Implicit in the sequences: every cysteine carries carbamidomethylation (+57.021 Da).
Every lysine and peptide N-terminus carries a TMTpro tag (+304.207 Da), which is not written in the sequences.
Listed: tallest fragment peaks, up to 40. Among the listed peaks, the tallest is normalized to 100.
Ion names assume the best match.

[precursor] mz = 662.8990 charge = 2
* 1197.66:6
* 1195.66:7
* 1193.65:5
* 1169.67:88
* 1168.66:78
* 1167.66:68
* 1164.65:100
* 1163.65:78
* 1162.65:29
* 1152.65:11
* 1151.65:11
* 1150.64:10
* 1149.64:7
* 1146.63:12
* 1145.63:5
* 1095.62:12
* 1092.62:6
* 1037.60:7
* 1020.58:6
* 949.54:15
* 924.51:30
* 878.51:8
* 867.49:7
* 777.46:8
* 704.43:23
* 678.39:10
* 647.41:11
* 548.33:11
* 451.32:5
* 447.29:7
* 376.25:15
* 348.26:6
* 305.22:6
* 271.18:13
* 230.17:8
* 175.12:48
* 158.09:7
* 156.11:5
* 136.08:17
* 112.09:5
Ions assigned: 175.12 (y(1)+); 678.39 (y(6)+); 777.46 (y(7)+); 878.51 (y(8)+); 949.54 (y(9)+); 376.25 (b(1)+); 447.29 (b(2)+); 548.33 (b(3)+); 647.41 (b(4)+); 704.43 (b(5)+); 867.49 (b(6)+); 924.51 (b(7)+); 1037.60 (b(8)+); 158.09 (y(1)-NH3+); 271.18 (y(2)-NH3+); 348.26 (a(1)+); 112.09 (immonium R-NH3); 136.08 (immonium Y); 305.22 (intact tag)
Matches: {"AATVGYGILR": 0.99}
Bond coverage: 9 of 9 | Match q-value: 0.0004 | Source protein: Isoaspartyl peptidase/L-asparaginase (ASRGL1, Q7L266) | Species: Homo sapiens

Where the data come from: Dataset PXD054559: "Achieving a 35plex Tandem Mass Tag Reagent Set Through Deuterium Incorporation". The sample was sourced from Homo sapiens. Digestion was done with trypsin. Fragmentation was carried out by HCD.